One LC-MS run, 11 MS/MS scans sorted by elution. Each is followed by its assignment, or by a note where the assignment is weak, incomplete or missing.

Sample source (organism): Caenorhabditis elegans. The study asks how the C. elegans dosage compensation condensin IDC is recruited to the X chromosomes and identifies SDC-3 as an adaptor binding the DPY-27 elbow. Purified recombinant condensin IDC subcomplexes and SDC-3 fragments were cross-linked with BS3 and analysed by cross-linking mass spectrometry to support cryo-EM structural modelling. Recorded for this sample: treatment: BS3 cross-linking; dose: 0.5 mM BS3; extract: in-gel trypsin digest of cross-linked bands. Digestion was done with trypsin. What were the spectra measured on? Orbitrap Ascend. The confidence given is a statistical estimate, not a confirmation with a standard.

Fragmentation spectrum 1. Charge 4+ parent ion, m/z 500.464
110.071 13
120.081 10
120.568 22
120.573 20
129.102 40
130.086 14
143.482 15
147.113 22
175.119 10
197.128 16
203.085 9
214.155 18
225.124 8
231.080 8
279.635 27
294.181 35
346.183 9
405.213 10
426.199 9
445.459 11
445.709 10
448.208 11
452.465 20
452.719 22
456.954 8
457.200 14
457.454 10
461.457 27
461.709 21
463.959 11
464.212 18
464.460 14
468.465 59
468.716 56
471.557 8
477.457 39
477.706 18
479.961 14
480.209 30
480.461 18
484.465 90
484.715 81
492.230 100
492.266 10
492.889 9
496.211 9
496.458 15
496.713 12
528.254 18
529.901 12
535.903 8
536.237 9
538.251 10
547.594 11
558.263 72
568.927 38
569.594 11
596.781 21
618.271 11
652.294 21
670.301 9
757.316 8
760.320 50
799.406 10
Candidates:
1. M[+31.9898]MVEHM[+15.9949]HSTSKNDEFK, probability 45%
2. MM[+31.9898]VEHM[+15.9949]HSTSKNDEFK, probability 30%
3. M[+31.9898]M[+15.9949]VEHMHSTSKNDEFK, probability 5%
Peak annotations for the leading candidate:
mz,ion
110.071,immonium H
120.081,immonium F
129.102,y1-H2O
130.086,y1-NH3
147.113,y1
294.181,y2
405.213,y3-H2O
484.465,p-CH4SO^4
484.715,p-CH4SO^4 13C
492.889,y12^3
496.211,p-NH3^4
496.458,p-NH3^4 13C
496.713,p-NH3^4 13C2
528.254,y9^2
535.903,y13^3
536.237,y13^3 13C
538.251,y4
568.927,y14^3
596.781,y10^2
652.294,y5
670.301,y11^2

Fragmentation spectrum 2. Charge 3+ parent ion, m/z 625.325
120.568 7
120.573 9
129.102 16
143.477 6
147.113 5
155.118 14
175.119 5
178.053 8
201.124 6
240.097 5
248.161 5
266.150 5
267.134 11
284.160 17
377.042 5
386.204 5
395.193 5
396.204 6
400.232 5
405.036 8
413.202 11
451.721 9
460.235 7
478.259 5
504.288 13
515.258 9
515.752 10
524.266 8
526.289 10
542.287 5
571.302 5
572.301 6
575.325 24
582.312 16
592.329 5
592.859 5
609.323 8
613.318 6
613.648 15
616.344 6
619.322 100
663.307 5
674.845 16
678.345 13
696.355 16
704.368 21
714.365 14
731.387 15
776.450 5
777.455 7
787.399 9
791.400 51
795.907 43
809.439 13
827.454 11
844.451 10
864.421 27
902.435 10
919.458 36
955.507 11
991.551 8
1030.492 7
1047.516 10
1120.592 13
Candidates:
1. [+26.0157]-EKELTSLQQSEASNRK, probability 90%
Peak annotations:
mz,ion
129.102,y1-H2O
147.113,y1
201.124,int. SL
266.150,b2-H2O
267.134,b2-NH3
284.160,b2
395.193,b3-H2O
396.204,y7^2
400.232,y3-NH3
413.202,b3
451.721,y8-NH3^2
460.235,y8^2
478.259,b8^2
504.288,y4
515.258,y9-H2O^2
515.752,y9-NH3^2
524.266,y9^2
526.289,b4
542.287,b9^2
575.325,y5
609.323,b5-H2O
619.322,p-H2O^3
674.845,y12^2
696.355,b6-H2O
704.368,y6
714.365,b6
731.387,y13^2
787.399,y14-NH3^2
791.400,y7
795.907,y14^2
809.439,b7-H2O
827.454,b7
902.435,y8-NH3
919.458,y8
955.507,b8
1030.492,y9-NH3
1047.516,y9

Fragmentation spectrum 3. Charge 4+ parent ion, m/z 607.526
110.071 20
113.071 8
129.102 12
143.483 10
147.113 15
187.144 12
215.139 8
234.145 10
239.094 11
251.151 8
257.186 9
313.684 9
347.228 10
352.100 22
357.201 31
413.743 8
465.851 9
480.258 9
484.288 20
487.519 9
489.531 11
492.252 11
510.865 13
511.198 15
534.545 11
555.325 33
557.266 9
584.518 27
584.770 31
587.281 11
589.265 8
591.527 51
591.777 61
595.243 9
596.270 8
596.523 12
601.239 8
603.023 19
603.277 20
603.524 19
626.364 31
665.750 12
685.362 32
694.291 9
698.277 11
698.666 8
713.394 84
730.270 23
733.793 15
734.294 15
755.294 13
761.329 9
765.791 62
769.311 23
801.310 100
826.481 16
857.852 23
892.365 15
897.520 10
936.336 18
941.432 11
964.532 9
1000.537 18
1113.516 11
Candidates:
1. [+57.0215]-M[+15.9949]EESRDDQHEEAALSAAHLSK, probability 45%
2. M[+15.9949]EESRD[+57.0215]DQHEEAALSAAHLSK, probability 5%
3. M[+15.9949]EESRDD[+57.0215]QHEEAALSAAHLSK, probability 5%
4. M[+15.9949]EE[+57.0215]SRDDQHEEAALSAAHLSK, probability 5%
Peak annotations for the leading candidate:
mz,ion
110.071,immonium H
129.102,y1-H2O
147.113,y1
234.145,y2
251.151,int. HL
313.684,y6^2
347.228,y3
357.201,y7^2
413.743,y8^2
484.288,y4
510.865,b12^3
511.198,b12^3 13C
534.545,b13^3
555.325,y5
591.527,p-CH4SO^4
591.777,p-CH4SO^4 13C
603.023,p-H2O^4
603.277,p-H2O^4 13C
603.524,p-H2O^4 13C2
626.364,y6
665.750,b10^2
694.291,b18^3
698.666,y19^3
713.394,y7
730.270,b11^2
765.791,b12^2
801.310,b13^2
826.481,y8
857.852,b14^2
892.365,b15-H2O^2
897.520,y9
936.336,b7

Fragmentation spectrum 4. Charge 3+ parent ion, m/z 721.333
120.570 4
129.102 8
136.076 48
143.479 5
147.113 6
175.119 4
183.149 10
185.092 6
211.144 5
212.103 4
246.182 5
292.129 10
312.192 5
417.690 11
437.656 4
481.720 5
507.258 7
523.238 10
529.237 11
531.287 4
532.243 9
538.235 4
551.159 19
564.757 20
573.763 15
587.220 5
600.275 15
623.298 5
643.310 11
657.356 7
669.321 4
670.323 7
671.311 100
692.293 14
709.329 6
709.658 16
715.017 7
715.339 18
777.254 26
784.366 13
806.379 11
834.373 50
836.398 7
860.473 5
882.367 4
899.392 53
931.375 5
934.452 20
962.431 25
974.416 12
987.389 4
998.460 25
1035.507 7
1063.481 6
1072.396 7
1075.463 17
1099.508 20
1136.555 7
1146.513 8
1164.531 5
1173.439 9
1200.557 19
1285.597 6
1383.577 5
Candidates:
1. RE[+57.0215]ADAAYQTTVDNYNM[+15.9949]VK, probability 25%
2. READ[+57.0215]AAYQTTVDNYNM[+15.9949]VK, probability 25%
3. [+57.0215]-READAAYQTTVDNYNM[+15.9949]VK, probability 15%
Peak annotations for the leading candidate:
mz,ion
129.102,y1-H2O
136.076,immonium Y
147.113,y1
246.182,y2
292.129,b5-NH3^2
417.690,b7^2
481.720,b8^2
507.258,y4
523.238,b9-H2O^2
529.237,b4
532.243,b9^2
573.763,b10-H2O^2
600.275,b5
623.298,b11-H2O^2
670.323,y5
671.311,b6
784.366,y6
806.379,a7
834.373,b7
882.367,y7-NH3
899.392,y7
962.431,b8
998.460,y8
1035.507,y9-CH4SO
1063.481,b9
1099.508,y9
1136.555,y10-CH4SO
1146.513,b10-H2O
1164.531,b10
1200.557,y10

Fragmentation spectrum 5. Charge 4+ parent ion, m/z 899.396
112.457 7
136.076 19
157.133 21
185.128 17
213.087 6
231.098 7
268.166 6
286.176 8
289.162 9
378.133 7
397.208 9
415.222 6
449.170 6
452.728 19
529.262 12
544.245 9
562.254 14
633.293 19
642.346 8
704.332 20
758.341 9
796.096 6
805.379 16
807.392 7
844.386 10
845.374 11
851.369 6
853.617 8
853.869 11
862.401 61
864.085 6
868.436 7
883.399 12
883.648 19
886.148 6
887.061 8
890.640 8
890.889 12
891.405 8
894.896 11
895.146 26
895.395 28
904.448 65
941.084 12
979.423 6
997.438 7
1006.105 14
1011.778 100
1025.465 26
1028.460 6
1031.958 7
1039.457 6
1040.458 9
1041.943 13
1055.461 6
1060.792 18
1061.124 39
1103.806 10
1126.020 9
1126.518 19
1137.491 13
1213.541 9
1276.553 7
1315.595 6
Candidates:
1. ALTEM[+15.9949]PDYQAADERPNNQPTTSTYGTANTENR plus a sodium ion in place of a proton (+21.982 Da), site not determined, probability 40%
Peak annotations:
mz,ion
136.076,immonium Y
157.133,a2
185.128,b2
213.087,int. TE-H2O
231.098,int. TE
268.166,b3-H2O
286.176,b3
289.162,y2
378.133,int. TEM[+15.9949]
397.208,b4-H2O
415.222,b4
544.245,b5-H2O
562.254,b5
633.293,y5
704.332,y6
805.379,y7
844.386,y8-H2O
845.374,y8-NH3
862.401,y8
883.399,p-CH4SO^4
883.648,p-CH4SO^4 13C
894.896,p-H2O^4
895.146,p-NH3^4
895.395,p-NH3^4 13C
979.423,y26^3
1011.778,y27^3
1025.465,y9
1041.943,b18^2
1060.792,y28^3
1061.124,y28^3 13C
1103.806,y29^3
1126.020,y20^2
1126.518,y10
1137.491,y30^3
1213.541,y11
1276.553,b23-H2O^2

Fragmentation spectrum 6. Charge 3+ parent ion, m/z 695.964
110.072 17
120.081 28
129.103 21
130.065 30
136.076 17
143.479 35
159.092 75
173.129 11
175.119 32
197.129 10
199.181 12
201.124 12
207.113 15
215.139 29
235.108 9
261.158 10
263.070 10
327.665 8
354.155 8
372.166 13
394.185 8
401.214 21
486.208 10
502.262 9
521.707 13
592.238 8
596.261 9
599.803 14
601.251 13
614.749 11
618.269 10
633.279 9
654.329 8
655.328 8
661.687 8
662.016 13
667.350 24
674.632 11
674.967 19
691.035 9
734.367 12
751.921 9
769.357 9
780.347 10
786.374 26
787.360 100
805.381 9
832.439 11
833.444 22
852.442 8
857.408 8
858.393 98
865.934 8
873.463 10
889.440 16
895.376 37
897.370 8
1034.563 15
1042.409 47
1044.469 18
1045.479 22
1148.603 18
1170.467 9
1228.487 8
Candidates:
1. SFHNFFDM[+15.9949]WAN[-17.0265]STTPER, probability 70%
Peak annotations:
mz,ion
110.072,immonium H
120.081,immonium F
159.092,immonium W
175.119,y1
207.113,a2
235.108,b2
263.070,int. DM[+15.9949]
354.155,b3-H2O
372.166,b3
394.185,y7^2
401.214,y3
486.208,b4
502.262,y4
521.707,b8^2
596.261,y10^2
614.749,b9^2
633.279,b5
674.632,p-CH4SO^3
674.967,p-CH4SO^3 13C
769.357,y7-H2O
780.347,b6
787.360,y7
858.393,y8
895.376,b7
1042.409,b8
1044.469,y9
1045.479,y9 13C
1228.487,b9

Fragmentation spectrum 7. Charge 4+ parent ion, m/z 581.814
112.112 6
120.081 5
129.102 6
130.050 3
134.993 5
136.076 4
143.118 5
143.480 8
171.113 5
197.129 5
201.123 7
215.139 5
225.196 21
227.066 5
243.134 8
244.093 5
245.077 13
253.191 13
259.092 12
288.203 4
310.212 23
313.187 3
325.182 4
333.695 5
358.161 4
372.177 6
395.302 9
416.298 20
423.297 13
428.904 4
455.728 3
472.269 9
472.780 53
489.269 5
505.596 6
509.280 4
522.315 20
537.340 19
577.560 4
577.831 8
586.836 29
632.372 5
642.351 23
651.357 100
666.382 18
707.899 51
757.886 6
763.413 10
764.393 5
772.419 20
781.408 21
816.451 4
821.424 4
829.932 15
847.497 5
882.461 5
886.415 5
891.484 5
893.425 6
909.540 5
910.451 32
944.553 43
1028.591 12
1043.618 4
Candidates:
1. [+26.0157]-ILGLNEDEIEEVPSKTDLRK, probability 85%
Peak annotations:
mz,ion
112.112,a1
129.102,y1-H2O
143.118,int. LG-CO
171.113,int. LG
197.129,int. VP
215.139,int. EI-CO
225.196,a2
227.066,int. ED-H2O
243.134,int. EI
244.093,int. NE
245.077,int. ED
253.191,b2
259.092,int. EE
310.212,b3
313.187,int. PSK
358.161,int. DEI
372.177,int. EIE
395.302,a4
416.298,y3
423.297,b4
472.269,y12^3
472.780,y8^2
522.315,y9^2
537.340,b5
577.560,p-NH3^4
577.831,y10-H2O^2
586.836,y10^2
632.372,y5
642.351,y11-H2O^2
651.357,y11^2
666.382,b6
707.899,y12^2
772.419,y13^2
781.408,b7
821.424,y14-NH3^2
829.932,y14^2
847.497,y7
882.461,a8
893.425,b8-NH3
910.451,b8
944.553,y8
1043.618,y9

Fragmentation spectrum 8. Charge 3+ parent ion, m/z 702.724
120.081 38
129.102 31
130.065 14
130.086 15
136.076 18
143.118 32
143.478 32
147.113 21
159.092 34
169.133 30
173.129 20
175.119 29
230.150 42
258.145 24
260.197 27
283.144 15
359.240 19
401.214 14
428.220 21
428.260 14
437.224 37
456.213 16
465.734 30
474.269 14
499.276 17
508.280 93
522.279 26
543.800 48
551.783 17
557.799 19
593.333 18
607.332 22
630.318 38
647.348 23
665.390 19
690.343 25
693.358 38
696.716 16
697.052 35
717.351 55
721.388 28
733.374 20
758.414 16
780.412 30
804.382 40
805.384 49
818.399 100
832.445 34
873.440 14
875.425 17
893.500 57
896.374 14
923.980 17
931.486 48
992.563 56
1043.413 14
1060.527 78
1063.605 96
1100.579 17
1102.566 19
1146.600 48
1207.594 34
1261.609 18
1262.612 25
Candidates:
1. [+57.0215]-RTISDKDGIAVIDLYELK, probability 30%
Peak annotations:
mz,ion
129.102,y1-H2O
130.086,y1-NH3
136.076,immonium Y
147.113,y1
260.197,y2
428.220,b7-H2O^2
428.260,b3
437.224,b7^2
465.734,b8^2
522.279,b9^2
557.799,b10^2
607.332,b11^2
630.318,b5
665.390,y5
696.716,p-H2O^3
697.052,p-NH3^3
721.388,b13^2
758.414,b6
780.412,y6
873.440,b7
893.500,y7
923.980,b16^2
992.563,y8
1063.605,y9

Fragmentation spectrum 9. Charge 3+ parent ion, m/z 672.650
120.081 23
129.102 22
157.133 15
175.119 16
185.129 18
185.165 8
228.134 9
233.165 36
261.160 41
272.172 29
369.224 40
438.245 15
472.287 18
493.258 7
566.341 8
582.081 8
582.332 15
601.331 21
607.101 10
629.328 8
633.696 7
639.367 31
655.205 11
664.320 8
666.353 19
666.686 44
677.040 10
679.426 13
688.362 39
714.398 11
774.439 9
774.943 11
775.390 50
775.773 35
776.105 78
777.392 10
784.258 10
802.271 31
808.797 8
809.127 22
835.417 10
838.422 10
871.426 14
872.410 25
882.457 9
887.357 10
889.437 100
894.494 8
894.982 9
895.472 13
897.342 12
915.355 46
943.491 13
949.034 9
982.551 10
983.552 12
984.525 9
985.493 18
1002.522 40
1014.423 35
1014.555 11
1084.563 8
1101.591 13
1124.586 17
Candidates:
1. SW[+31.9898]M[+15.9949]SDFIVLNSSESLPR, probability 85%
Peak annotations:
mz,ion
120.081,immonium F
175.119,y1
228.134,y4-NH3^2
233.165,int. FI-CO
261.160,int. FI
272.172,y2
472.287,y4
601.331,y5
655.205,b5
688.362,y6
775.390,y7
784.258,b6-H2O
802.271,b6
871.426,y8-H2O
872.410,y8-NH3
887.357,a7
889.437,y8
897.342,b7-H2O
915.355,b7
985.493,y9-NH3
1002.522,y9
1014.423,b8
1084.563,y10-NH3
1101.591,y10

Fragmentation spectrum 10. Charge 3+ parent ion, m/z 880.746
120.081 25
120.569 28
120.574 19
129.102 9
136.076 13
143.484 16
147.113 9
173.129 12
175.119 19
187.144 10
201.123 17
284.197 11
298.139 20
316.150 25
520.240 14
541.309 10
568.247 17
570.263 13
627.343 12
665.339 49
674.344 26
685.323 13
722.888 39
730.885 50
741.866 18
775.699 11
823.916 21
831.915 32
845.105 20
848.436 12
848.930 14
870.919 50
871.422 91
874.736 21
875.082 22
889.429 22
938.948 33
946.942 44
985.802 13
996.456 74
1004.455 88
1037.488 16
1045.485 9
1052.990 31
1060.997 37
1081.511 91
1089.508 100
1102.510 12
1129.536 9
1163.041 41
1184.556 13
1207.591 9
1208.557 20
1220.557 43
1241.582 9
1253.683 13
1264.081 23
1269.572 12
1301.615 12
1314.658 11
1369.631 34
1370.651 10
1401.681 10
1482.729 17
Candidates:
1. LSDFGLDDDSDLP[+15.9949]EFNRFPPATR, probability 60%
Peak annotations:
mz,ion
120.081,immonium F
173.129,a2
175.119,y1
201.123,b2
298.139,b3-H2O
316.150,b3
520.240,b5
541.309,y5
665.339,y11-H2O^2
674.344,y11^2
730.885,y12^2
775.699,y20^3
831.915,y14^2
874.736,p-H2O^3
889.429,y15^2
946.942,y16^2
1004.455,y17^2
1060.997,y18^2
1089.508,y19^2
1163.041,y20^2
1220.557,y21^2
1264.081,y22^2

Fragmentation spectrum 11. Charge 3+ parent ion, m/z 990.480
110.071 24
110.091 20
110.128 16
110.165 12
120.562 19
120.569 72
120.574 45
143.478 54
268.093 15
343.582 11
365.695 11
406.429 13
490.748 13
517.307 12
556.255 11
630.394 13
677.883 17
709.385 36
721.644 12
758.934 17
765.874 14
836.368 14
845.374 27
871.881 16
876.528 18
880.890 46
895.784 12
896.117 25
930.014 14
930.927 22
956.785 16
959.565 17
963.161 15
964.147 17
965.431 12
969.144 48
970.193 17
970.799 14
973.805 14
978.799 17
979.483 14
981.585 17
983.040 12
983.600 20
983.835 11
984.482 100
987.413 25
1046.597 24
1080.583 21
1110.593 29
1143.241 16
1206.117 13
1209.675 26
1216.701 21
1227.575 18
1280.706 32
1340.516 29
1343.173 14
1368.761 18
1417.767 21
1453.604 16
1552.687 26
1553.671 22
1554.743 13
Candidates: no peptide assigned